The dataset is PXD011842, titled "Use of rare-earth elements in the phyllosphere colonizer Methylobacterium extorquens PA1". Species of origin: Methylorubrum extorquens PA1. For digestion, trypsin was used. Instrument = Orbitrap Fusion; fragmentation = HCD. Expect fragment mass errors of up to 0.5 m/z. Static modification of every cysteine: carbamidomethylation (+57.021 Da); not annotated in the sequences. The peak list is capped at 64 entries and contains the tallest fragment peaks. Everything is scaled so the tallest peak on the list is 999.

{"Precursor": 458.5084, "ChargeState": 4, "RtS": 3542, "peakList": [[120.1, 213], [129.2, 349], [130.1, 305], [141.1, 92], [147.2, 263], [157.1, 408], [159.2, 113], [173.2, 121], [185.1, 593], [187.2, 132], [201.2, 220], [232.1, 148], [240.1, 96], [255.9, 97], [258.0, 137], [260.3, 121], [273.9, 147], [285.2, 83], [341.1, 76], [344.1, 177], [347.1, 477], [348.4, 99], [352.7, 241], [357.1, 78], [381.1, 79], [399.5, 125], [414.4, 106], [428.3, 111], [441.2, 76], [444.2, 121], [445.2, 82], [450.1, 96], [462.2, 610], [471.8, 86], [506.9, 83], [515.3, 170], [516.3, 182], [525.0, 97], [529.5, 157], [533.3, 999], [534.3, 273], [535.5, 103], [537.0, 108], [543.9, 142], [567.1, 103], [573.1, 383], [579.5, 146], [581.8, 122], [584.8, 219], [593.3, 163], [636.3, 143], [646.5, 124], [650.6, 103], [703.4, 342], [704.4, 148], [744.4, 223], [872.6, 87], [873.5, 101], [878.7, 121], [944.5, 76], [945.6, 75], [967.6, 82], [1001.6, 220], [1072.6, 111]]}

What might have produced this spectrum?
1. LAEKPKGWFAGLADSIK	very strong

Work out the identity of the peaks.
mz,ion
533.3,y5
462.2,y4
185.1,b2
347.1,y3
157.1,a2
129.2,y1-H2O
703.4,y7
534.3,y5 iso1
147.2,y1
120.1,immonium F
516.3,y5-NH3
593.3,b11^2
529.5,b9^2
704.4,y7 iso1
646.5,y6
444.2,y4-H2O
260.3,y2
159.2,immonium W
506.9,y14^3

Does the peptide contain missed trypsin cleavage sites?
1 missed, following K6.

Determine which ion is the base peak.
m/z: 533.3 | Ion: y5 | Description: the last 5 residues (ADSIK), charge 1+

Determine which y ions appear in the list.
y1, y2, y3, y4, y5, y6, y7 and y14.